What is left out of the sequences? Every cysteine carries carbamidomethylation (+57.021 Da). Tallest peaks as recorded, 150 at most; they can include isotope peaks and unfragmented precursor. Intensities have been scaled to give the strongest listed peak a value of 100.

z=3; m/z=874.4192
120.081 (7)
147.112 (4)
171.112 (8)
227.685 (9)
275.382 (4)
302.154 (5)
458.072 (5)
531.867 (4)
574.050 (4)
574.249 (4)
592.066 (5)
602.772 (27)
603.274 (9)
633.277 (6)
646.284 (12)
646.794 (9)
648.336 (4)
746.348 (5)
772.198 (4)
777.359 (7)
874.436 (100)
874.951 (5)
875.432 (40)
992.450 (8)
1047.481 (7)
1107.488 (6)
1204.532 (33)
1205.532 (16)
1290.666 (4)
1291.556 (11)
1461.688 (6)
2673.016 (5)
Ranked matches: {"VAMPSWFDIIGLSPDSQEDESGIK": 0.90}
Chemical formula: C116H177N27O40S; Monoisotopic mass: 2620.2367 Da; Precursor mass error: -0.3 ppm; Intensity explained: 44%; Termini: one end was not made by the enzyme; Stretches of unproven order: V1-A2, P4-I9, G11-L12, S16-Q17, E18-I23
Peak identities: 120.08 (F immonium); 147.11 (y1); 171.11 (b2); 302.15 (b3); 602.77 (y11 2+); 603.27 (y11 2+ 13C); 646.28 (y12 2+); 746.35 (PSWFDI internal); 777.36 (y7); 992.45 (y9); 1047.48 (b9); 1107.49 (y10); 1204.53 (y11); 1205.53 (y11 13C); 1291.56 (y12); 1461.69 (y14)

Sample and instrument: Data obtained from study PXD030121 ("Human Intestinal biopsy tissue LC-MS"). The analysed material came from Homo sapiens. Conditions of this sample: material: colon biopsy tissue; clinical group: severe ulcerative colitis; treatment: none (no infliximab history). For digestion, trypsin was used. Instrument used: Orbitrap Exploris 480. Fragmentation used: HCD.